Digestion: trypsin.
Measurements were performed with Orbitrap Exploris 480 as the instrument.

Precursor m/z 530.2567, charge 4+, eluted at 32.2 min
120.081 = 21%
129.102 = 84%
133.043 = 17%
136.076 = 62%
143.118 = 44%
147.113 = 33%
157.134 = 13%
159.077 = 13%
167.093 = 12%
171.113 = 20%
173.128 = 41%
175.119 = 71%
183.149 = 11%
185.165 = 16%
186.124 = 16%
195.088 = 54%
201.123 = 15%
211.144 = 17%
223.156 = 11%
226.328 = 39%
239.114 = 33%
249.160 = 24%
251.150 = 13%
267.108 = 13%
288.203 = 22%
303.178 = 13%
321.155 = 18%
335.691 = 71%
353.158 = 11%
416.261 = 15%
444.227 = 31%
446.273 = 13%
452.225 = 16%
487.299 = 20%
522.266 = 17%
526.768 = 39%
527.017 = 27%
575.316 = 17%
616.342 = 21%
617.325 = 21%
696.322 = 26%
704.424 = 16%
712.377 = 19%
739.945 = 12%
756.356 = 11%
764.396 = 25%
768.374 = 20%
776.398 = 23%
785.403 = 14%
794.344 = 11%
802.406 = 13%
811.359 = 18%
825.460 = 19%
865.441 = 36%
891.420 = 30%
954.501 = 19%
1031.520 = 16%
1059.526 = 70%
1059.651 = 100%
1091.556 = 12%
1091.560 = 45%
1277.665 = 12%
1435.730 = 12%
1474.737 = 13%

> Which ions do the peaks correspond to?
y1+	175.119
y2+	288.203
y4+	446.273
y5+	575.316
y6+	712.377
y7+	825.460
y8+	954.501
y9+	1091.560
y11+	1277.665
y13+	1435.730
b2+	239.114
b3+	353.158
b4+	452.225
imm. C(cam)	133.043

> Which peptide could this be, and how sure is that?
THNVC(cam)ASASVHEIHESALR
How sure: 99%

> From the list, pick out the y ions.
y1, y2, y4, y5, y6, y7, y8, y9, y11 and y13.

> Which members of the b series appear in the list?
b2, b3 and b4.

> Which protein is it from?
Centriole, cilia and spindle-associated protein (Ccsap, A0ABK0LGN9), residues 278 to 296.

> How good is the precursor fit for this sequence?
The theoretical m/z is 530.2591, which gives an error of -4.5 ppm.